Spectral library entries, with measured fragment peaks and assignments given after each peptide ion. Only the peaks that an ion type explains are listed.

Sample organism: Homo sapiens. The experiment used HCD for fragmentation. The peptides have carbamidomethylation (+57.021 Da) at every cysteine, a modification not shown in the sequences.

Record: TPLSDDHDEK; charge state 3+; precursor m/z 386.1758
110.072/249 "immonium H"
129.102/356 "y1-H2O"
130.086/161 "y1-NH3"
147.113/214 "y1"
171.113/368 "a2"
199.108/165 "b2"
258.145/535 "y2-H2O"
264.625/88 "y4 2+"
276.156/448 "y2"
322.138/276 "y5 2+"
352.493/999 "y9 3+"
368.120/142 "int. DDH"
379.651/36 "y6 2+"
391.179/153 "y3"
413.205/95 "int. PLSD"
414.161/41 "y7-H2O 2+"
423.168/550 "y7 2+"
470.703/69 "y8-H2O 2+"
479.710/394 "y8 2+"
483.148/77 "int. DDHD"
519.233/82 "y9-H2O 2+"
528.239/499 "y4"
643.268/167 "y5"
758.297/262 "y6"
827.314/123 "y7-H2O"
845.328/918 "y7"
958.415/206 "y8"
ID confidence: firm

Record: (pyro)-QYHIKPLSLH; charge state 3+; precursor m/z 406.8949
110.072/818 "immonium H"
136.077/134 "immonium Y"
156.078/878 "y1"
173.130/32 "int. LS-CO"
183.151/170 "int. PL-CO"
201.125/37 "int. LS"
211.146/143 "int. PL"
242.187/51 "int. IK"
247.109/150 "a2"
251.152/169 "y2-H2O"
269.163/102 "y2"
280.168/85 "int. PLS-H2O"
283.670/90 "y5 2+"
298.179/113 "int. PLS"
338.184/27 "y3-H2O"
356.195/222 "y3"
384.169/267 "a3"
411.263/52 "int. PLSL"
412.164/999 "b3"
451.270/37 "y4-H2O"
469.280/152 "y4"
497.254/209 "a4"
525.249/167 "b4"
548.321/40 "y5-H2O"
566.334/281 "y5"
ID confidence: firm

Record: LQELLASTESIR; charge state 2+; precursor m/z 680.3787
175.119/80 "y1"
199.180/16 "int. LL-CO"
214.155/23 "a2"
215.139/35 "int. EL-CO"
225.123/182 "b2-NH3"
227.175/18 "int. LL"
230.114/15 "int. QE-CO"
240.098/21 "int. QE-H2O"
242.150/510 "b2"
243.134/65 "int. EL"
258.109/105 "int. QE"
288.203/18 "y2"
338.207/30 "int. ELL-H2O"
343.197/13 "a3"
353.181/45 "b3-H2O"
354.166/117 "b3-NH3"
356.218/46 "int. ELL"
371.193/459 "b3"
375.235/105 "y3"
427.256/19 "int. ELLA"
456.282/35 "a4"
466.267/24 "b4-H2O"
467.250/78 "b4-NH3"
484.277/134 "b4"
504.277/50 "y4"
605.326/104 "y5"
614.831/70 "y11-H2O 2+"
668.397/13 "b6"
674.345/15 "y6-H2O"
692.357/477 "y6"
745.386/31 "y7-H2O"
763.394/999 "y7"
858.465/20 "y8-H2O"
859.458/16 "y8-NH3"
876.478/726 "y8"
971.544/14 "y9-H2O"
989.562/379 "y9"
1100.588/80 "y10-H2O"
1118.605/845 "y10"
1229.636/51 "y11-NH3"
1246.652/14 "y11"
ID confidence: firm